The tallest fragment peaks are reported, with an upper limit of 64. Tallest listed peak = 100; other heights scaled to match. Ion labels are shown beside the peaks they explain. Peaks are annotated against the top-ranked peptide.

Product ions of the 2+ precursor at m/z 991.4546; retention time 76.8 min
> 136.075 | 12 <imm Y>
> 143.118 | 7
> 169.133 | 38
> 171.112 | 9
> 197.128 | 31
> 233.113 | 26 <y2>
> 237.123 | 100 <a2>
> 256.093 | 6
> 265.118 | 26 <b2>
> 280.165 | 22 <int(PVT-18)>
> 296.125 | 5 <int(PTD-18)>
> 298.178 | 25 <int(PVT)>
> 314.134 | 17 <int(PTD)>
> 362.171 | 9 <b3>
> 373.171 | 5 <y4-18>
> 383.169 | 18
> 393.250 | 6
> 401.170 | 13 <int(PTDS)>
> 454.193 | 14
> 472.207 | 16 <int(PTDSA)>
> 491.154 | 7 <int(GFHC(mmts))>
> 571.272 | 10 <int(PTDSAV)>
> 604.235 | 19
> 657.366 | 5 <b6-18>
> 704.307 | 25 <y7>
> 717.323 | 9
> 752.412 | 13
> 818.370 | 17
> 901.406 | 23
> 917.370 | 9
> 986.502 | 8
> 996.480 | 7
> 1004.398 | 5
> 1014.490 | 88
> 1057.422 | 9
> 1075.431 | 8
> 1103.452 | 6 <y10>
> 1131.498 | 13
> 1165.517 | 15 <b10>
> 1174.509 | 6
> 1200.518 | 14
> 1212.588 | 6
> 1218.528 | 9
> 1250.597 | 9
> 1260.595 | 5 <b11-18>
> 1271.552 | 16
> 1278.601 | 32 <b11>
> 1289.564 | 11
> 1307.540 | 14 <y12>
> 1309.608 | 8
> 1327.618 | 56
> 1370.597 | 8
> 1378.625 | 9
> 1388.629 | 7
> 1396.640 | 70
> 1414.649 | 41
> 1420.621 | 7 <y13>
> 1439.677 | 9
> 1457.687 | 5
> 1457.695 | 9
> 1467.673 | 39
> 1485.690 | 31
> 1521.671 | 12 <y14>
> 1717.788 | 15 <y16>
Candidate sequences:
1. TYPVTIGFHC(mmts)LPTDSAVD [secure]
Modified residues: methylthio (MMTS) blocking on C10
Backbone bonds with an ion: 9 of 17
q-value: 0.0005
Neutral mass: 1980.895 Da

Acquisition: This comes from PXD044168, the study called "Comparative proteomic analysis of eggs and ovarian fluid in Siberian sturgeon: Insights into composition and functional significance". Taxon: Acipenser baerii. Enzyme: trypsin. Measurements were performed with Orbitrap Exploris 480 as the instrument.